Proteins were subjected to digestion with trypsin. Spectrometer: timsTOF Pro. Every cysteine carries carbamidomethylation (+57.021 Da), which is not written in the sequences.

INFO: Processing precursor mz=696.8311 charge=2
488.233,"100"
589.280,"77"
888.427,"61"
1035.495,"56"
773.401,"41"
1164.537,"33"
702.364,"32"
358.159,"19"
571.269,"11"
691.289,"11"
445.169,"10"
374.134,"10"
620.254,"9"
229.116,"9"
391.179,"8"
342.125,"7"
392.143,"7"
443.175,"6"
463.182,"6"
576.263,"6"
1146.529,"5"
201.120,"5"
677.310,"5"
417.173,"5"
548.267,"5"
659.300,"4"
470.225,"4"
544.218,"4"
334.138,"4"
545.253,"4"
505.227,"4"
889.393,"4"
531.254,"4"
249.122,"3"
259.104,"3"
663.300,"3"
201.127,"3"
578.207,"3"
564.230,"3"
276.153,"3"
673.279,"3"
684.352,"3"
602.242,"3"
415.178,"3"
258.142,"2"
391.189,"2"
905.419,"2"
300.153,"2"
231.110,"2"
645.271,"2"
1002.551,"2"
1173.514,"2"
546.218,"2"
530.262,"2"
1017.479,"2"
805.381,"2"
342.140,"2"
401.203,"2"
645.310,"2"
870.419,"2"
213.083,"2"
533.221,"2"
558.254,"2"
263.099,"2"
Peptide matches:
  DIEFDAITPDEK | 99%
Modifications: none
Chemical formula: C61H93N13O24
Precursor mass error: +1.4 ppm
Explained peaks: 201.120 (a2) | 229.116 (b2) | 258.142 (y2-H2O) | 263.099 (int FD) | 276.153 (y2) | 300.153 (int DAI) | 334.138 (int FDA) | 342.125 (int PDE) | 358.159 (b3) | 374.134 (int EFD-H2O) | 391.179 (y3) | 392.143 (int EFD) | 401.203 (int DAIT) | 443.175 (int TPDE) | 463.182 (int EFDA) | 470.225 (y4-H2O) | 488.233 (y4) | 505.227 (b4) | 571.269 (y5-H2O) | 589.280 (y5) | 602.242 (b5-H2O) | 620.254 (b5) | 663.300 (a6) | 673.279 (b6-H2O) | 684.352 (y6-H2O) | 691.289 (b6) | 702.364 (y6) | 773.401 (y7) | 870.419 (y8-H2O) | 888.427 (y8) | 905.419 (b8) | 1017.479 (y9-H2O) | 1035.495 (y9) | 1146.529 (y10-H2O) | 1164.537 (y10)